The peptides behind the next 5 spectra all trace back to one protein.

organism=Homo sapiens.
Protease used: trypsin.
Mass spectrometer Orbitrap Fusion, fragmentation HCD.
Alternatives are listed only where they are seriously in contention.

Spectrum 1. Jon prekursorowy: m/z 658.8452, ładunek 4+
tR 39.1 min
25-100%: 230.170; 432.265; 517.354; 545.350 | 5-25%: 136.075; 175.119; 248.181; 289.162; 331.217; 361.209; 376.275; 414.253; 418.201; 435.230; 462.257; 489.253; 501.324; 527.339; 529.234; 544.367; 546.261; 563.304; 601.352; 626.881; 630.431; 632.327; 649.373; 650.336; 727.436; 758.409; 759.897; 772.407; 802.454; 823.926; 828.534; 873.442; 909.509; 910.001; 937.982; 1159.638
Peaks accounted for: 175.119 (y1 +R), 289.162 (y2 +N), 418.201 (y3 +E), 546.261 (y4 +Q), 758.409 (y6 +VI), 873.442 (y7 +D), 361.209 (b1 +[+229.1629]-M), 462.257 (b2 +T), 563.304 (b3 +T), 650.336 (b4 +S), 601.352 (b7++ +PPK[+229.1629]), 759.897 (b10++ +DSD), 823.926 (b11++ +Q), 937.982 (b13++ +LD), 529.234 (y4-NH3), 632.327 (b4-H2O), 772.407 (internal PK[+229.1629]DSD), 230.170 (intact tag)
Interpretation: [+229.1629]-MTTSPPK[+229.1629]DSDQLDVIQENR
Probability correct: 99%

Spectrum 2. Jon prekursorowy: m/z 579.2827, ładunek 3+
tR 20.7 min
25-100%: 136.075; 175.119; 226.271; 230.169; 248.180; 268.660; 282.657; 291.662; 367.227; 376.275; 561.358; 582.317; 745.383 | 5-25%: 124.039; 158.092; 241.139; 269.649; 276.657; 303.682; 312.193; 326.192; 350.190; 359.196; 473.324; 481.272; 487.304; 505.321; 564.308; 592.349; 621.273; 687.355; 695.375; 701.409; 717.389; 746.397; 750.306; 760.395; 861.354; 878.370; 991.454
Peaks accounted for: 175.119 (y1 +R), 621.273 (y5), 750.306 (y6 +E), 878.370 (y7 +Q), 991.454 (y8 +L), 367.227 (b1 +[+229.1629]-H), 481.272 (b2 +N), 241.139 (b2++), 582.317 (b3 +T), 291.662 (b3++), 745.383 (b4 +Y), 158.092 (y1-NH3), 861.354 (y7-NH3), 564.308 (b3-H2O), 282.657 (b3-H2O++), 717.389 (a4), 136.075 (immonium Y), 230.169 (intact tag)
Interpretation: [+229.1629]-HNTYLQEC[+57.0215]TGQR
Probability correct: 99%

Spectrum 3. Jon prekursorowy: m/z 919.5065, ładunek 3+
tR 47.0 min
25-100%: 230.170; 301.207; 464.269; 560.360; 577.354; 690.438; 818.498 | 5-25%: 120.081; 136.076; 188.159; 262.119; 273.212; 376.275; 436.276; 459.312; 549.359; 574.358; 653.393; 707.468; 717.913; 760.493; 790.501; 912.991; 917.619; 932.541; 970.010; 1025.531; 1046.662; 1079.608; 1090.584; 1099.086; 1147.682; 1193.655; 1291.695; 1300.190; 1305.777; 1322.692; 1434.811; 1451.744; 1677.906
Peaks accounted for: 376.275 (y1 +K[+229.1629]), 560.360 (y3 +PS), 917.619 (y4 +K[+229.1629]), 459.312 (y4++), 1046.662 (y5 +E), 574.358 (y6++ +T), 1305.777 (y8 +GT), 653.393 (y8++), 1434.811 (y9 +E), 717.913 (y9++), 1677.906 (y11 +NE), 912.991 (y12++ +F), 970.010 (y13++ +N), 1090.584 (y15++ +LQ), 301.207 (b1 +[+229.1629]-A), 464.269 (b2 +Y), 577.354 (b3 +L), 690.438 (b4 +L), 818.498 (b5 +Q), 932.541 (b6 +N), 1079.608 (b7 +F), 1193.655 (b8 +N), 1322.692 (b9 +E), 1451.744 (b10 +E), 1099.086 (b15++), 1025.531 (y14-NH3++), 273.212 (a1), 436.276 (a2), 549.359 (a3), 790.501 (a5), 262.119 (internal NF), 120.081 (immonium F), 136.076 (immonium Y), 230.170 (intact tag)
Interpretation: [+229.1629]-AYLLQNFNEEGTTEK[+229.1629]PSK[+229.1629]
Probability correct: 99%

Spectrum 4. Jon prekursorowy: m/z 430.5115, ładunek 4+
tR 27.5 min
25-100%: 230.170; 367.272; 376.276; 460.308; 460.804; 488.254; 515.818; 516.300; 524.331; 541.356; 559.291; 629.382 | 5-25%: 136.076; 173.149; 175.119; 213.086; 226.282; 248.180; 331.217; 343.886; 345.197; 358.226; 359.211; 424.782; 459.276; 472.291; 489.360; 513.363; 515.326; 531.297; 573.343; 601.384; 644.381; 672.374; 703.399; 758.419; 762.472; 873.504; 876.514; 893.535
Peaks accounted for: 376.276 (y1 +K[+229.1629]), 367.272 (y2++ +K[+229.1629]), 424.782 (y3++ +D), 524.331 (y5++ +QA), 359.211 (b1 +[+229.1629]-E), 488.254 (b2 +E), 559.291 (b3 +A), 672.374 (b4 +L), 515.326 (y5-H2O++), 515.818 (y5-NH3++), 331.217 (a1), 531.297 (a3), 644.381 (a4), 230.170 (intact tag)
Interpretation: [+229.1629]-EEALQADK[+229.1629]K[+229.1629]
Probability correct: 99%

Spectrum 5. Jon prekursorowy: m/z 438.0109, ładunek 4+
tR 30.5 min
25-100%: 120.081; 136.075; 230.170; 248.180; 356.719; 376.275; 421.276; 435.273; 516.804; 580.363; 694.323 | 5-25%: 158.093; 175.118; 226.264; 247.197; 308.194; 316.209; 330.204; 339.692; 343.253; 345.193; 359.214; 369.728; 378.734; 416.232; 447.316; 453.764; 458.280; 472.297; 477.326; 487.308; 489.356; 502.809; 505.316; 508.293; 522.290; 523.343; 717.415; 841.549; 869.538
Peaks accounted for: 376.275 (y1 +K[+229.1629]), 523.343 (y2 +F), 580.363 (y3 +G), 359.214 (y4++ +H), 330.204 (b4++), 378.734 (b5++ +P), 869.538 (b6 +L), 435.273 (b6++), 516.804 (b7++ +Y), 369.728 (b5-H2O++), 508.293 (b7-NH3++), 841.549 (a6), 120.081 (immonium F), 136.075 (immonium Y), 230.170 (intact tag)
Interpretation: [+229.1629]-RATTPLYHGFK[+229.1629]
Probability correct: 99%

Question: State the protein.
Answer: E3 ubiquitin-protein ligase UBR4 (UBR4, Q5T4S7).